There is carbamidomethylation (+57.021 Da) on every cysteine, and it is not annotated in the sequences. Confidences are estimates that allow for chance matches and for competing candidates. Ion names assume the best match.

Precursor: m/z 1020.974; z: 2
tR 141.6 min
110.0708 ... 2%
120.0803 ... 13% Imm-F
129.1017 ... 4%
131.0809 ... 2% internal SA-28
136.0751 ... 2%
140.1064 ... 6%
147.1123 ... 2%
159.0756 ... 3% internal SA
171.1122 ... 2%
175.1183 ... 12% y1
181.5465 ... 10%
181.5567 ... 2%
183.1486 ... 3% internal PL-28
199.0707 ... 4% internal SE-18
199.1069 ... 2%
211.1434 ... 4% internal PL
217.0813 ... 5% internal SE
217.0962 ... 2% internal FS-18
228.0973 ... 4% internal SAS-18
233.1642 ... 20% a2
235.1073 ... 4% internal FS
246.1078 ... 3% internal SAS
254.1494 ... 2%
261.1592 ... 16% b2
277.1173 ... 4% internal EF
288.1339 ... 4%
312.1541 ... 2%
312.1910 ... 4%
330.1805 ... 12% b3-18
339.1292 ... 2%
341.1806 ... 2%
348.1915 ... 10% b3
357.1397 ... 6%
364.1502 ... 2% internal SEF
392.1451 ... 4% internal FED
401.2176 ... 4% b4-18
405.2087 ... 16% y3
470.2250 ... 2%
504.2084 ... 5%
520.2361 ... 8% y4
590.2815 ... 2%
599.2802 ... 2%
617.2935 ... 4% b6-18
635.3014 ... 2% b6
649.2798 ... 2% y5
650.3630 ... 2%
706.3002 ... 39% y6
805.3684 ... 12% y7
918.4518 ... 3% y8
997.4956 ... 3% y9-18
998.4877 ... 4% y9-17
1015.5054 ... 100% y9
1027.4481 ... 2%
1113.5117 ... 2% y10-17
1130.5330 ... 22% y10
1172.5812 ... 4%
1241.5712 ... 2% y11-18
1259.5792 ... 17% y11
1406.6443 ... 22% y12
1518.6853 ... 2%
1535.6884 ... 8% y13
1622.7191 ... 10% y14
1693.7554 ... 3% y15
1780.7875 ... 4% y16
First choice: LFSASEFEDPLVGEDTER
P(correct): 0.99
Lower-ranked matches: nothing close
Molecular formula: C89H133N21O34
Monoisotopic mass: 2039.9324 Da
Matched intensity: 84%
Backbone bonds with an ion: 15 of 17
Organism: Homo sapiens
Precursor neutral mass: 2039.933 Da
Residues whose order the peaks leave open: L1-F2, T16-E17

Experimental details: Organisms in this study: Escherichia coli and Homo sapiens. Conditions of this sample: strain: A549; material: cells; treatment: no fixation; dose: 1 mM labeling reagent; time: 30 min labeling; medium: Ham's F-12K with 10% FBS. The digest was prepared with trypsin. Fragmentation was carried out by HCD, with Orbitrap Eclipse as the instrument.